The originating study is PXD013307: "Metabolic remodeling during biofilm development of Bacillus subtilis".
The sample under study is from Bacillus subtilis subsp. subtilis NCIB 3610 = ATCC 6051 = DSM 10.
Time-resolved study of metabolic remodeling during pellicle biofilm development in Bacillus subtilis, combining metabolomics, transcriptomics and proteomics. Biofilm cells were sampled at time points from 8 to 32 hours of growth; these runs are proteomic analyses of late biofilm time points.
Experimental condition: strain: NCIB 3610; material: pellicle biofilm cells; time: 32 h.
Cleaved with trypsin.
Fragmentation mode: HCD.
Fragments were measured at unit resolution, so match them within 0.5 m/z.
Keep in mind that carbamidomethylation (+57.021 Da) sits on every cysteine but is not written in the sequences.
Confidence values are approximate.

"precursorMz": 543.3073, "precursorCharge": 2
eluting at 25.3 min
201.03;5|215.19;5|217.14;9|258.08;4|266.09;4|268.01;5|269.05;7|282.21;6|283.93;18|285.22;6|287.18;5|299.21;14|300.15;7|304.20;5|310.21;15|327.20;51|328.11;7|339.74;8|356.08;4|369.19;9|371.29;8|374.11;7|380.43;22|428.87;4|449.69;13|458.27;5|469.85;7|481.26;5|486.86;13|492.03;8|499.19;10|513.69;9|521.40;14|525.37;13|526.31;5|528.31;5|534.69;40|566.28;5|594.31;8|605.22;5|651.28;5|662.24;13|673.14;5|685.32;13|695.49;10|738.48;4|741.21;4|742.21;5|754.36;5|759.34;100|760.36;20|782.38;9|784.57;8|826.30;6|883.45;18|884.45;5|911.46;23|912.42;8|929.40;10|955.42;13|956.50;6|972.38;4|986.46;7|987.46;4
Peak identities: 304.20 y2 +ER, 605.22 y5 +LTS, 662.24 y6 +G, 759.34 y7 +P, 380.43 y7^2, 458.27 y8^2 +R, 486.86 y9^2 +G, 327.20 b3 +LGR, 481.26 b5 +PG, 594.31 b6 +L, 695.49 b7 +T, 782.38 b8 +S, 911.46 b9 +E, 287.18 y2-NH3, 374.11 y3-NH3, 371.29 y7-H2O^2, 955.42 y9-NH3, 310.21 b3-NH3, 299.21 a3, 883.45 a9, 534.69 precursor-H2O^2, 760.36 y7+i, 912.42 b9+i, 956.50 y9-NH3+i
Peptide call: LGRPGLTSER (0.99)
PTMs: none; Calculated mass: 1084.5989 Da; Explained intensity: 60%; From protein: Dimodular nonribosomal peptide synthase (dhbF, P45745); Protein's organism: Bacillus subtilis; Precursor neutral mass: 1084.600 Da; Cleavage: one end was not made by the enzyme; Residues whose order the peaks leave open: none